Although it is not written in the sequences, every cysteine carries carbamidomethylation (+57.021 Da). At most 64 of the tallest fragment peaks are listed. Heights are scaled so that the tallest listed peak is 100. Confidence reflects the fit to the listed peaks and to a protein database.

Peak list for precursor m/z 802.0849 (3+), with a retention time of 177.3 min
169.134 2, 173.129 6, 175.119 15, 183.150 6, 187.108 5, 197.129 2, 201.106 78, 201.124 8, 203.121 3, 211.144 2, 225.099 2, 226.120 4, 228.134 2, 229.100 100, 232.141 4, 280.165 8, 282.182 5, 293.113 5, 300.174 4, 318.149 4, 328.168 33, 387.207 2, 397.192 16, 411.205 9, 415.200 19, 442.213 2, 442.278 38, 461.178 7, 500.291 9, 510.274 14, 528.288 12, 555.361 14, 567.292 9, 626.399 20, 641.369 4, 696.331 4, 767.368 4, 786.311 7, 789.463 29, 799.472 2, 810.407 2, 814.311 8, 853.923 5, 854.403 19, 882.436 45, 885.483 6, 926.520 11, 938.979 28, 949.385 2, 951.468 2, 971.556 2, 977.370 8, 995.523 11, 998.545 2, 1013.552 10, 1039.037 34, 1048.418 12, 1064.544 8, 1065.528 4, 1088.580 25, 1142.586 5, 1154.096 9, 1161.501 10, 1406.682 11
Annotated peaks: {"175.119": "y1", "567.292": "y5", "696.331": "y6", "767.368": "y7", "854.403": "y8", "1064.544": "y10", "1406.682": "y14", "810.407": "y16 2+", "853.923": "y17 2+", "882.436": "y18 2+", "938.979": "y19 2+", "995.523": "y20 2+", "1039.037": "y21 2+", "1088.580": "y22 2+", "1154.096": "y23 2+", "229.100": "b2", "328.168": "b3", "415.200": "b4", "528.288": "b5", "641.369": "b6", "998.545": "b10", "397.192": "b4-H2O", "510.274": "b5-H2O", "201.106": "a2", "300.174": "a3", "387.207": "a4", "500.291": "a5", "173.129": "SL-CO internal", "183.150": "PL-CO internal", "187.108": "VS internal", "201.124": "SL internal", "211.144": "PL internal", "318.149": "MVS internal"}
What it could be:
#1 PMVSLLGSGRPTGSPLSAEFSGTR, 99%
Calculated monoisotopic mass: 2403.2216 Da | Precursor mass error: +4.7 ppm | Intensity explained: 69%

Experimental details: The biological source of the sample is Homo sapiens. Experimental condition: material: cell line; strain: OVKATE. Digested with trypsin. Acquired with HCD fragmentation.